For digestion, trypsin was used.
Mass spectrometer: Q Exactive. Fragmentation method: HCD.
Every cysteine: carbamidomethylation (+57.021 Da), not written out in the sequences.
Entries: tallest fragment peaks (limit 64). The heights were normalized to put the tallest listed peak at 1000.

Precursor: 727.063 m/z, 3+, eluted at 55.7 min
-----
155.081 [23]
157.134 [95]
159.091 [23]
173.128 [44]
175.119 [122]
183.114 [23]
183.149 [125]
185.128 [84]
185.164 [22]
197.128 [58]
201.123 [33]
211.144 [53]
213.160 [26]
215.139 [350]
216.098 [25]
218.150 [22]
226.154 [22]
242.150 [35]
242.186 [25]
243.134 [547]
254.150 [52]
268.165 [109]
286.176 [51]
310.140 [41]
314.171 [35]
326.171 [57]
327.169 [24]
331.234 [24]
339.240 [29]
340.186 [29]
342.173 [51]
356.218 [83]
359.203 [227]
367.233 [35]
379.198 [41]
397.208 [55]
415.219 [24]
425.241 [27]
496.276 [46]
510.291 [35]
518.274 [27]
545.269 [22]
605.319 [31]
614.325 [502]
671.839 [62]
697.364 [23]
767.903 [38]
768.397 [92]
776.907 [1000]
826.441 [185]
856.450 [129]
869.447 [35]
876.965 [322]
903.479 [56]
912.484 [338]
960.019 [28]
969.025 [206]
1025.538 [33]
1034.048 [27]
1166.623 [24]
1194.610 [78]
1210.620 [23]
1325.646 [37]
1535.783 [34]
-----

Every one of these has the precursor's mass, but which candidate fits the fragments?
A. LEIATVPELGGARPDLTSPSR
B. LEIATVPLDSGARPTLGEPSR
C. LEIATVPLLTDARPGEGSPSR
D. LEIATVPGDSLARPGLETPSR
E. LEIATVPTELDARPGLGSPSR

B: LEIATVPLDSGARPTLGEPSR.

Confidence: very high
Interpreted peaks: {"157.134": "int(IA-CO)", "173.128": "int(TV-CO)", "175.119": "y1+", "183.114": "int(TV-H2O)", "183.149": "int(PL-CO)", "185.128": "int(IA)", "197.128": "int(VP)", "201.123": "int(TV)", "211.144": "int(PL)", "215.139": "a2+", "216.098": "int(SGA)", "243.134": "b2+", "268.165": "int(IAT-H2O)", "286.176": "int(IAT)", "314.171": "int(EIA)", "326.171": "int(PLD)", "342.173": "y3-NH3+", "356.218": "b3+", "359.203": "y3+", "397.208": "int(LGEP)", "415.219": "int(EIAT)", "425.241": "int(VPLD)", "510.291": "b5-H2O+", "545.269": "y5+", "605.319": "y12-H2O++", "614.325": "y12++", "671.839": "y13++", "767.903": "y15-H2O++", "768.397": "y15-NH3++", "776.907": "y15++", "826.441": "y16++", "856.450": "y8+", "876.965": "y17++", "903.479": "y18-H2O++", "912.484": "y18++", "960.019": "y19-H2O++", "969.025": "y19++", "1210.620": "y12-NH3+", "1325.646": "y13-NH3+", "1535.783": "y15-NH3+"}